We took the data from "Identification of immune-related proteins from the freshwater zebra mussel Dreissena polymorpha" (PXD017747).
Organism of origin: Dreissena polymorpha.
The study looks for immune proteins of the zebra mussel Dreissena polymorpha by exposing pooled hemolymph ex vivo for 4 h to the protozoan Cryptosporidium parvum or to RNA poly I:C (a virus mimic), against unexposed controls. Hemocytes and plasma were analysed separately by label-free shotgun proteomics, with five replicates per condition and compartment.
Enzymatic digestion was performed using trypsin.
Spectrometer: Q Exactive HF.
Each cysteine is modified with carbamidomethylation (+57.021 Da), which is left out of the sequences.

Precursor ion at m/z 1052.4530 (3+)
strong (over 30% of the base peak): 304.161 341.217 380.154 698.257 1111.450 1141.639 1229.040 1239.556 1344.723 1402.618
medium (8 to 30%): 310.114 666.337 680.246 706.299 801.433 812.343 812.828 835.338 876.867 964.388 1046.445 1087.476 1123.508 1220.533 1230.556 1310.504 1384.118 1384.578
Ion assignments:
- 304.161: y2
- 310.114: int(HGD)
- 680.246: b6-H2O
- 698.257: b6
- 706.299: y6
- 812.828: b14²⁺
- 835.338: y7
- 876.867: b15²⁺
- 964.388: y8
- 1046.445: prec-NH3³⁺
- 1087.476: b18-NH3²⁺
- 1111.450: y9
- 1220.533: y20-NH3²⁺
- 1229.040: y20²⁺
- 1239.556: y10
- 1310.504: b11
- 1384.578: y11-H2O
- 1402.618: y11
Proposed sequence: EMQHGDPDREDVTNQYKFEEGSEEER via the M+1 peak (confidence 0.90)
Modified residues: none | Theoretical neutral mass: 3153.3218 Da | Matched intensity: 68% | Cleavages seen: 10 of 25 | Observed mass: 3154.337 Da (M+1 peak)